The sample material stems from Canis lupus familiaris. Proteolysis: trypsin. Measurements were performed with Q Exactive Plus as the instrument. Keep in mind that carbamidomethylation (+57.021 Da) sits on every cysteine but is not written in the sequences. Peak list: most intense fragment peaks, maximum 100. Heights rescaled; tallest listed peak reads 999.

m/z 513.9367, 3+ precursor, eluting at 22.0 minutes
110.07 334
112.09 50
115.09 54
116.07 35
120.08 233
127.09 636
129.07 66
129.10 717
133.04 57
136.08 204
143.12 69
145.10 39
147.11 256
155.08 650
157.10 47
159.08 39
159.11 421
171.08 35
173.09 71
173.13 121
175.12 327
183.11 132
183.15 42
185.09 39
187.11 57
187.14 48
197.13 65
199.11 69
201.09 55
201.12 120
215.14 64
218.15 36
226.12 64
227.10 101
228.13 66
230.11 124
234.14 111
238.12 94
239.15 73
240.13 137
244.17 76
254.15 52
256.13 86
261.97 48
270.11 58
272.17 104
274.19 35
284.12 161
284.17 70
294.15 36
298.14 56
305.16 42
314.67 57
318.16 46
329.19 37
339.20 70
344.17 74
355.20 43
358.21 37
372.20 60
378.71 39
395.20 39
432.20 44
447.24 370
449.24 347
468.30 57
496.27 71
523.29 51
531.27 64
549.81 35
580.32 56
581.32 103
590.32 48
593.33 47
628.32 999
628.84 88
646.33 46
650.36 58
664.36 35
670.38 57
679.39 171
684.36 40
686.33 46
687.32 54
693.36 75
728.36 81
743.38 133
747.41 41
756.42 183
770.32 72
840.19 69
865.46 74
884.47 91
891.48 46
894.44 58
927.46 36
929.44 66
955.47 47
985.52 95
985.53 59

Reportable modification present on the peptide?
None to report.

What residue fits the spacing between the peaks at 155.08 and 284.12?
The observed gap, 129.04, agrees with the residue mass of glutamate (E), 129.04.

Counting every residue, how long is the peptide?
14 amino acid residues.

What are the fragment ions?
imm R-NH3 = 112.09; a2 = 127.09; imm C(cam) = 133.04; b2 = 155.08; y1 = 175.12; a3 = 256.13; y2 = 272.17; b3 = 284.12; internal PEA = 298.14; y5^2+ = 314.67; internal TQK = 358.21; y6^2+ = 378.71; y3 = 432.20; y4 = 531.27; y9^2+ = 549.81; y10^2+ = 593.33; y5 = 628.32; y11^2+ = 628.84; y12-H2O^2+ = 684.36; y12^2+ = 693.36; y6 = 756.42; y7 = 884.47; y8 = 985.52

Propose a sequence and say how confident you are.
GPEASLTQKPVCPR
Match confidence: 99%
Other possibilities: none

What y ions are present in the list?
y1, y2, y3, y4, y5, y6, y7, y8, y9, y10, y11 and y12.

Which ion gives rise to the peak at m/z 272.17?
The peak at m/z 272.17 is y2: the last 2 residues (PR), charge 1+.

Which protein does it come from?
Collagen alpha-1(VII) chain (Q7YRK8), residues 1037 to 1050.